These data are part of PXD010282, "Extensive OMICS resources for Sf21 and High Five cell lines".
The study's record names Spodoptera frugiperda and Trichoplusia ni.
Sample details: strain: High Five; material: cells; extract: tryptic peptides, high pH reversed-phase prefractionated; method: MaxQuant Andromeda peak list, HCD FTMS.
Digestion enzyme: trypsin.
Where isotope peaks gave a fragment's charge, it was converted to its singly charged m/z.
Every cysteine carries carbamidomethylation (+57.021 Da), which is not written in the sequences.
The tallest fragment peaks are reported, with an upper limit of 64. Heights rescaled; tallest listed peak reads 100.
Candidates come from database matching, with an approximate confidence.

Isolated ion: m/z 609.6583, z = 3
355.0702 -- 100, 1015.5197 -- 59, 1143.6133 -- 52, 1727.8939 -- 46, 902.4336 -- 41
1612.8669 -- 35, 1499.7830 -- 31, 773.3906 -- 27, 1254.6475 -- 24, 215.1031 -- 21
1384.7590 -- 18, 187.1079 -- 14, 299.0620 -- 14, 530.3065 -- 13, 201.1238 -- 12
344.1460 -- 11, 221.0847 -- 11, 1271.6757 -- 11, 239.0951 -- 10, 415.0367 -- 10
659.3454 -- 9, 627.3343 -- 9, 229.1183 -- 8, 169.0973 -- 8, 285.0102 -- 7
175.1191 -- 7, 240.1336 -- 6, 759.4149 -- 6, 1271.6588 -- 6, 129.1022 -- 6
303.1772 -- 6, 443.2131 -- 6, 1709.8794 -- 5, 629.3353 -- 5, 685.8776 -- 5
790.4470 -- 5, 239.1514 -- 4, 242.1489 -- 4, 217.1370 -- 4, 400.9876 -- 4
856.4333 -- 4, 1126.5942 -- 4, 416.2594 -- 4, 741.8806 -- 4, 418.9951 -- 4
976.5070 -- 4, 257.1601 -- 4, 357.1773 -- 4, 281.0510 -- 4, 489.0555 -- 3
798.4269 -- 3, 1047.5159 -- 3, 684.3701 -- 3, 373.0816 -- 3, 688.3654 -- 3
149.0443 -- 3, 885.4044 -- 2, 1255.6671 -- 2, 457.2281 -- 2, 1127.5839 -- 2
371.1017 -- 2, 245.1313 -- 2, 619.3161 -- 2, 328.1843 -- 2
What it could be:
1) VDLDIQKLENENLQR 99%
Molecular formula: C77H131N23O28 | Theoretical neutral mass: 1825.9534 Da | Precursor mass error: -0.2 ppm | Share of listed intensity explained: 67% | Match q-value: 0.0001 | Source protein: Protein claret segregational-like (LOC113506225, A0A7E5WVL1) | Residues: 175-189 | Neutral mass: 1825.953 Da | Residues the ladder does not order: none
Peak assignments:
| m/z | ion |
|---|---|
| 175.1191 | y1 |
| 303.1772 | y2 |
| 416.2594 | y3 |
| 530.3065 | y4 |
| 659.3454 | y5 |
| 773.3906 | y6 |
| 902.4336 | y7 |
| 1015.5197 | y8 |
| 1143.6133 | y9 |
| 1271.6757 | y10 |
| 1384.7590 | y11 |
| 1499.7830 | y12 |
| 1612.8669 | y13 |
| 1727.8939 | y14 |
| 215.1031 | b2 |
| 328.1843 | b3 |
| 443.2131 | b4 |
| 885.4044 | y7-NH3 |
| 1126.5942 | y9-NH3 |
| 1254.6475 | y10-NH3 |
| 627.3343 | y10-H2O(2+) |
| 684.3701 | y11-NH3(2+) |
| 741.8806 | y12-NH3(2+) |
| 798.4269 | y13-NH3(2+) |
| 1709.8794 | y14-H2O |
| 187.1079 | a2 |
| 201.1238 | int DL-CO |
| 229.1183 | int DL |
| 242.1489 | int IQ |
| 257.1601 | int QK |
| 344.1460 | int DLD |
| 357.1773 | int DIQ |
| 457.2281 | int DLDI |